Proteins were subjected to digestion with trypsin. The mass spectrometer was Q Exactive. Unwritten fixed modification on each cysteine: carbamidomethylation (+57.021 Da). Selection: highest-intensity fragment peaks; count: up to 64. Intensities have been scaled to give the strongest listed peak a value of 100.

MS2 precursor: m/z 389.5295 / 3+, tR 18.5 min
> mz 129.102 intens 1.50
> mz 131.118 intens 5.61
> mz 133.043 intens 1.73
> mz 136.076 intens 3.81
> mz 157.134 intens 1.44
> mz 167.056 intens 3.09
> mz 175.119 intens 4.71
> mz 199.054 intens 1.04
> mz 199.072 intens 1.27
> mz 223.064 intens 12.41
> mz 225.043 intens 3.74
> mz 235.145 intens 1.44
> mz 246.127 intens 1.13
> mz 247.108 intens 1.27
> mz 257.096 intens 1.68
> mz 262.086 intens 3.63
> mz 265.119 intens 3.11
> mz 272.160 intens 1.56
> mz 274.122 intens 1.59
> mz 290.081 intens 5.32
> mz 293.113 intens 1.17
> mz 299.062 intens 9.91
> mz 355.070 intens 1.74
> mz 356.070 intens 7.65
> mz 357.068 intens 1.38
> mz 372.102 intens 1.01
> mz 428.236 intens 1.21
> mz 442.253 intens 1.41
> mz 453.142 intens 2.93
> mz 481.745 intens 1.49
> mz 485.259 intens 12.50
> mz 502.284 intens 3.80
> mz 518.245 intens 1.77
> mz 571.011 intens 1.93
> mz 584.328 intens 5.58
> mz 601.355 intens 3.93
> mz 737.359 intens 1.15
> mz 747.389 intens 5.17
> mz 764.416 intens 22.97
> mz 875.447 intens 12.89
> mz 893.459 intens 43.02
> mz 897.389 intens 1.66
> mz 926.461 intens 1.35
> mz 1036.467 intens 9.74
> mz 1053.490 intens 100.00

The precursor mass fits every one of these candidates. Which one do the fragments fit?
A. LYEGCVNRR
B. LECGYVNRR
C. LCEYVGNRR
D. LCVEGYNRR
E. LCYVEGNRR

LCEYVGNRR, option C. Matched b and y ions stand at 2 for A, 3 for B, 7 for C, 4 for D and 5 for E.

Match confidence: 99%
Ion assignments: 1053.490: y8, 893.459: y7, 764.416: y6, 875.447: y7-H2O, 485.259: y4-NH3, 1036.467: y8-NH3, 584.328: y5-NH3, 290.081: int CE, 747.389: y6-NH3, 175.119: y1, 601.355: y5, 136.076: imm. Y, 502.284: y4, 262.086: int CE-CO, 265.119: int EY-CO, 453.142: int CEY, 518.245: y8-H2O^2+, 133.043: imm. C(cam), 274.122: b2, 428.236: y3-NH3, 293.113: int EY, 246.127: a2